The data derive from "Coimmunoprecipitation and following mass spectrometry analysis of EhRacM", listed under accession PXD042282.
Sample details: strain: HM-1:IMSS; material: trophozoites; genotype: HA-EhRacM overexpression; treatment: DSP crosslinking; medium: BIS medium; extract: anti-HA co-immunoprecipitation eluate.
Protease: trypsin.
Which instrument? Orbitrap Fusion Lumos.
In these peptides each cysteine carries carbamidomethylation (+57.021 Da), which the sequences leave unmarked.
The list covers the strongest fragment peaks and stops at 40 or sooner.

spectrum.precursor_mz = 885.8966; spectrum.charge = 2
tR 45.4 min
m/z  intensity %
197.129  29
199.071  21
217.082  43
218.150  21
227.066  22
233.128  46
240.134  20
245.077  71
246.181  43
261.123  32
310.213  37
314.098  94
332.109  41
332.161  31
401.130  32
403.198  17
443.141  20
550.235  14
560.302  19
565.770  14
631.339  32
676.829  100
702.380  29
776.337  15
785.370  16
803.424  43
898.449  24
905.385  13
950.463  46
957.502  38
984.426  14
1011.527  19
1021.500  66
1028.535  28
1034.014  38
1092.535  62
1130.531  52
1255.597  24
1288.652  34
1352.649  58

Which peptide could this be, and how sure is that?
DESSPYAAM(ox)TAAQDVAK - confident

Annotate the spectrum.
| m/z | ion |
|---|---|
| 218.150 | y2 |
| 560.302 | y5 |
| 631.339 | y6 |
| 702.380 | y7 |
| 803.424 | y8 |
| 950.463 | y9 |
| 1021.500 | y10 |
| 1092.535 | y11 |
| 1255.597 | y12 |
| 1352.649 | y13 |
| 676.829 | y13++ |
| 245.077 | b2 |
| 332.109 | b3 |
| 957.502 | y10-CH4SO |
| 1028.535 | y11-CH4SO |
| 1288.652 | y13-CH4SO |
| 227.066 | b2-H2O |
| 314.098 | b3-H2O |
| 401.130 | b4-H2O |
| 217.082 | a2 |
| 233.128 | int PY-CO |
| 261.123 | int PY |
| 332.161 | int PYA |
| 403.198 | int PYAA |
| 550.235 | int PYAAM(ox) |

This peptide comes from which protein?
Ribosomal protein S14, putative (EHI_012360, B1N2I3), residues 62 to 78.

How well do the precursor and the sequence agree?
The theoretical m/z is 885.8962, which gives an error of +0.5 ppm.